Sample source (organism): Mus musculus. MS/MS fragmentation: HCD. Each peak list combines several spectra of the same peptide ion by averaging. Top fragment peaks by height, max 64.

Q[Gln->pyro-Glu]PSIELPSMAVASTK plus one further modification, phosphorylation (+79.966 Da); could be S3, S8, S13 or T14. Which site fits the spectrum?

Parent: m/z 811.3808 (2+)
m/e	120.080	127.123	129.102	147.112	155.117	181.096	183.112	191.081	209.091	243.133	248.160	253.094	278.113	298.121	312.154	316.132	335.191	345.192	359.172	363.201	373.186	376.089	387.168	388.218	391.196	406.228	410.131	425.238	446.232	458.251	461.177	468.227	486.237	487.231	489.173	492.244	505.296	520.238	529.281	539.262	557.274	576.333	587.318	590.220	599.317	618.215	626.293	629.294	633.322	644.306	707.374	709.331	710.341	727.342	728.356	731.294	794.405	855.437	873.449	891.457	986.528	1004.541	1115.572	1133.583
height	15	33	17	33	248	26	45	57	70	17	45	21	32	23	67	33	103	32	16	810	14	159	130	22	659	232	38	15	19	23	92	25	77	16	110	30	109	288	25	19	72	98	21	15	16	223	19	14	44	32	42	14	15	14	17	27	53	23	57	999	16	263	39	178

Site = S3; peptide = Q[Gln->pyro-Glu]PS[Phospho]IELPSMAVASTK. For b5 at 618.215, y9 at 891.457 and y10 at 1004.541, S3 gives a match and placement on S8 gives none. The evidence from y4 at 406.228, y9 at 891.457 and y10 at 1004.541 fits S3 and not S13. Judged by y4 at 406.228, y9 at 891.457 and y10 at 1004.541, the fit is to S3 and not to T14.

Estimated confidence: very strong, 99%
Identified fragments: 129.102 is y1-H2O | 147.112 is y1 | 181.096 is a2 | 191.081 is b2-H2O | 209.091 is b2 | 243.133 is int. IE | 248.160 is y2 | 278.113 is b3-H3PO4 | 298.121 is int. PSM-H2O | 316.132 is int. PSM | 335.191 is y3 | 373.186 is int. MAVA | 376.089 is b3 | 387.168 is int. PSMA | 388.218 is y4-H2O | 391.196 is b4-H3PO4 | 406.228 is y4 | 410.131 is int. S[Phospho]IE | 446.232 is y9++ | 461.177 is a4 | 486.237 is int. PSMAV | 489.173 is b4 | 505.296 is y5 | 520.238 is b5-H3PO4 | 557.274 is int. PSMAVA | 576.333 is y6 | 590.220 is a5 | 618.215 is b5 | 633.322 is b6-H3PO4 | 707.374 is y7 | 731.294 is b6 | 794.405 is y8 | 873.449 is y9-H2O | 891.457 is y9 | 986.528 is y10-H2O | 1004.541 is y10 | 1115.572 is y11-H2O | 1133.583 is y11